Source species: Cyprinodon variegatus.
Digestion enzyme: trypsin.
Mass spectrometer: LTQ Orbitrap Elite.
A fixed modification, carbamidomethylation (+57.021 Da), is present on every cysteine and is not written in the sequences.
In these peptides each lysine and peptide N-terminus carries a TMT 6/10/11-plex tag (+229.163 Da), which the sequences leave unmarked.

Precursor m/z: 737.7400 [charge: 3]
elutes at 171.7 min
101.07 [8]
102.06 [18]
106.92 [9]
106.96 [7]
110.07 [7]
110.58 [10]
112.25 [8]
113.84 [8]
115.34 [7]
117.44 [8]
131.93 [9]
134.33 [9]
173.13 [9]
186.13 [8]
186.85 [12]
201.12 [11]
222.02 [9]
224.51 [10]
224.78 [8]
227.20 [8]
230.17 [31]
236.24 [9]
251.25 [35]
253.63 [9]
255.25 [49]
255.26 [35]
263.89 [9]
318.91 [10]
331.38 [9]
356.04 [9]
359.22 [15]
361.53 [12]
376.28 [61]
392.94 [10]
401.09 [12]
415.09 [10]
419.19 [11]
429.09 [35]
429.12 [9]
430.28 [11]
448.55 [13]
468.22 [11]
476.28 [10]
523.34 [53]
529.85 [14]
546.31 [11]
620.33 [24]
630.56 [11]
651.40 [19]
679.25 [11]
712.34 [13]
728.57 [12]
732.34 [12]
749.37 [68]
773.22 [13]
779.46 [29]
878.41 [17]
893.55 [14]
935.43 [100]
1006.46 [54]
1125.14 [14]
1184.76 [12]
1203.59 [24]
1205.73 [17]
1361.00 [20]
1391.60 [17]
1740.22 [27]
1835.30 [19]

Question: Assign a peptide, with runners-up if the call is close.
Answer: EFNEEGALTVLQQFK
Est. probability: 0.99

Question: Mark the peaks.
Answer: {"101.07": "imm(Q)", "102.06": "imm(E)", "173.13": "internal-TV-CO", "201.12": "internal-TV", "230.17": "intact tag", "359.22": "b1", "376.28": "y1", "523.34": "y2", "620.33": "b3", "651.40": "y3", "732.34": "b4-NH3", "749.37": "b4", "779.46": "y4", "878.41": "b5", "935.43": "b6", "1006.46": "b7", "1205.73": "y8"}

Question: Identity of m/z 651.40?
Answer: You are looking at y3 at m/z 651.40, which corresponds to the last 3 residues (QFK), charge 1+.

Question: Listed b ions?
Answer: b1, b3, b4, b5, b6 and b7.

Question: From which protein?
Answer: Heterogeneous nuclear ribonucleoprotein R (A0A3Q2D9Q3), residues 70 to 84.

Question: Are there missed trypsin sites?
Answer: None were missed.